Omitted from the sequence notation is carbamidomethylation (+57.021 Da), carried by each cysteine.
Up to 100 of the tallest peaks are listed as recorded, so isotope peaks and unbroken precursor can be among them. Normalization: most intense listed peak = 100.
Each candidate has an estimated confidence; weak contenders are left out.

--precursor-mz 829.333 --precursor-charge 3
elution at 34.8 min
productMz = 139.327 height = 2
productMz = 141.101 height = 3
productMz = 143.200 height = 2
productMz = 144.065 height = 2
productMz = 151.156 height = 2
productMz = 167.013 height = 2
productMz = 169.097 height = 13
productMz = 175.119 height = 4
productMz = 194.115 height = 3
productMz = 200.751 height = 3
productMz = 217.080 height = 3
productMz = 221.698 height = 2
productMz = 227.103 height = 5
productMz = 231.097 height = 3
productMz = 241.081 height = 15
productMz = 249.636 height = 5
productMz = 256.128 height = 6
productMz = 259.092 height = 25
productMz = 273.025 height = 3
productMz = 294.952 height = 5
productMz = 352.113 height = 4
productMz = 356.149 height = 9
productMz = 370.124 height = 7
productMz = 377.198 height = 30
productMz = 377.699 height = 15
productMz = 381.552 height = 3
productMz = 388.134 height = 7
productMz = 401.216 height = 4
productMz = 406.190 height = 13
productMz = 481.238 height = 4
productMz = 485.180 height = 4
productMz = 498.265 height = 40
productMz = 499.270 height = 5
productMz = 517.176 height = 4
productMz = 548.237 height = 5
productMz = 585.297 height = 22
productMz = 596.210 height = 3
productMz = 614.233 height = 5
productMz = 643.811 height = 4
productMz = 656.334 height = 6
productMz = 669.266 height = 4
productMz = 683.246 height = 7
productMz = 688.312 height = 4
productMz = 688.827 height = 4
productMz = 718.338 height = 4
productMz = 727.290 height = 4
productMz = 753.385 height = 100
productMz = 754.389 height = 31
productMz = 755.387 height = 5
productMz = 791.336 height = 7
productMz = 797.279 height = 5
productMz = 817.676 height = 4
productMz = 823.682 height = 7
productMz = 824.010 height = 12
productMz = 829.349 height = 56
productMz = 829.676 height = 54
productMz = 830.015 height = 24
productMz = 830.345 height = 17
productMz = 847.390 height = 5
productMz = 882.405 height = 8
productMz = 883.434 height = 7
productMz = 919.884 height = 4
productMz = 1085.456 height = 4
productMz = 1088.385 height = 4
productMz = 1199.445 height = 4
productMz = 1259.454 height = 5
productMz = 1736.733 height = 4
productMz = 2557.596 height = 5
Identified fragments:
141.101: internal-PA-28
169.097: internal-PA
175.119: y1
217.080: b2
227.103: internal-PE
231.097: internal-EE-28
241.081: internal-EE-18
249.636: y4(2+)
256.128: internal-PAS
259.092: internal-EE
370.124: internal-EEE-18
377.198: y7(2+)
377.699: y7(2+)+i
388.134: internal-EEE
401.216: y3
481.238: y4-17
498.265: y4
499.270: y4+i
517.176: internal-EEEE
585.297: y5
614.233: internal-PEEEE
656.334: y6
683.246: b6-18
753.385: y7
754.389: y7+i
755.387: y7+2i
1088.385: b9
Top candidate: DTPEEEEEEEEEEEPASPPER 0.90
Share of listed intensity explained: 54% | Backbone bonds with an ion: 8 of 20 | Protein's organism: Homo sapiens | Observed mass: 2484.977 Da

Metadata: Sample source (organism): Homo sapiens. For these spectra the fragmentation method was HCD.